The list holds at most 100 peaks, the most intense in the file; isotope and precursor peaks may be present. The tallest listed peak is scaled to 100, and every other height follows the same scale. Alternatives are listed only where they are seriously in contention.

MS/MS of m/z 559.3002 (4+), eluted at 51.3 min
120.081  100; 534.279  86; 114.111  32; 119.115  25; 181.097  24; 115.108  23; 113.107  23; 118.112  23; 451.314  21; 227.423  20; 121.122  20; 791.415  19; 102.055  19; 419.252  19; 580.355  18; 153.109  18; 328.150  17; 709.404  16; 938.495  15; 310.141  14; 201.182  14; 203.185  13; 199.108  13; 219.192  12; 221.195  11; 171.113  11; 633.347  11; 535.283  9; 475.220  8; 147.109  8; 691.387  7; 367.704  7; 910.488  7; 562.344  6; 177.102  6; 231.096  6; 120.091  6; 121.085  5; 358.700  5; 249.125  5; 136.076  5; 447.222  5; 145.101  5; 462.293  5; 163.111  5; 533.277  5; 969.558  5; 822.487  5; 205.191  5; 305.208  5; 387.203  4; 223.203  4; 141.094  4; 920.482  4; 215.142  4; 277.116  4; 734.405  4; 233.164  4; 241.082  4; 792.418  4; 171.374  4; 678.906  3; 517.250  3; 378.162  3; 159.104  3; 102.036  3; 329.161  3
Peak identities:
  102.055 Imm-E
  113.107 tag reporter
  114.111 tag reporter
  115.108 tag reporter
  118.112 tag reporter
  119.115 tag reporter
  121.122 tag reporter
  171.113 internal PT-CO
  181.097 internal PT-H2O
  199.108 internal PT
  231.096 internal TE
  277.116 internal EF
  328.150 internal PTE
  378.162 internal TEF
  419.252 b1+
  451.314 y1+
  475.220 internal FPTE
  517.250 b2-NH3+
  534.279 b2+
  535.283 b2+ isotope
  562.344 y2-H2O+
  580.355 y2+
  633.347 b3+
  691.387 y3-H2O+
  709.404 y3+
  734.405 b4+
  791.415 b5+
  792.418 b5+ isotope
  822.487 y4+
  910.488 a6+
  920.482 b6-H2O+
  938.495 b6+
  969.558 y5+
Interpretation: [iTRAQ8plex]-NDVTGFPTEFLEEK[iTRAQ8plex]
Match probability: 0.99
Formula: C87[13C]14H156N22[15N]2O32 | Calculated mass: 2233.1728 Da | Error: -0.5 ppm | Cleavages seen: 11 of 13 | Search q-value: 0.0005 | Neutral mass: 2233.172 Da

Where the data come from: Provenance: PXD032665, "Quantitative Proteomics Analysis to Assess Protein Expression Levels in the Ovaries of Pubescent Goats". The sample material stems from Capra hircus. Conditions of this sample: strain: Anhui white goat; material: ovary; itraq mix: prepubertal and pubertal ovaries. The proteins had been digested by trypsin. Mass spectrometer used: Q Exactive HF.